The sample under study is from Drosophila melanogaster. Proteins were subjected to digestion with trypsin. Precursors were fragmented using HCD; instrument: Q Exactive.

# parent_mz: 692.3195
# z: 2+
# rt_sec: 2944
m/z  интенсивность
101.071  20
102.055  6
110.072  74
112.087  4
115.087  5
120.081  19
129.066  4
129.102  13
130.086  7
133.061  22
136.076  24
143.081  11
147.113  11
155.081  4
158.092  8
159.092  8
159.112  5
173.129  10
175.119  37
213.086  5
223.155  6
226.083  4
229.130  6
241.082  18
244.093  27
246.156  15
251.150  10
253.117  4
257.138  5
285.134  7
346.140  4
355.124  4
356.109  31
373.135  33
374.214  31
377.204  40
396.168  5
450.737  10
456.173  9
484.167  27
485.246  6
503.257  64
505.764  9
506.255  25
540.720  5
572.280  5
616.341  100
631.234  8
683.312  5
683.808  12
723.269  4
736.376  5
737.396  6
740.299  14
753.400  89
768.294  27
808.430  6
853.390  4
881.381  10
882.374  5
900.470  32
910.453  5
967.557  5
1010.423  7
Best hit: (-17.03)-QEDQFHLEQAR
Probability correct: 99%
Share of listed intensity explained: 83%; Bond coverage: 9 of 10; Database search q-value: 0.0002; Observed mass: 1382.624 Da; Residues the ladder does not order: Q1-E2
Labelled peaks: 101.071: immonium Q | 102.055: immonium E | 110.072: immonium H | 112.087: immonium R-17 | 120.081: immonium F | 158.092: y1-17 | 175.119: y1 | 213.086: a2 | 223.155: int(HL-28) | 229.130: y2-17 | 241.082: b2 | 244.093: int(DQ) | 246.156: y2 | 251.150: int(HL) | 257.138: int(FH-28) | 285.134: int(FH) | 355.124: int(EDQ-18) | 356.109: b3 | 373.135: int(EDQ) | 374.214: y3 | 377.204: y6^2+ | 450.737: y7^2+ | 456.173: a4 | 484.167: b4 | 485.246: y4-18 | 503.257: y4 | 505.764: y8-18^2+ | 506.255: y8-17^2+ | 572.280: y9^2+ | 616.341: y5 | 631.234: b5 | 683.312: parent-18^2+ | 683.808: parent-17^2+ | 736.376: y6-17 | 740.299: a6 | 753.400: y6 | 768.294: b6 | 853.390: a7 | 881.381: b7 | 900.470: y7 | 1010.423: b8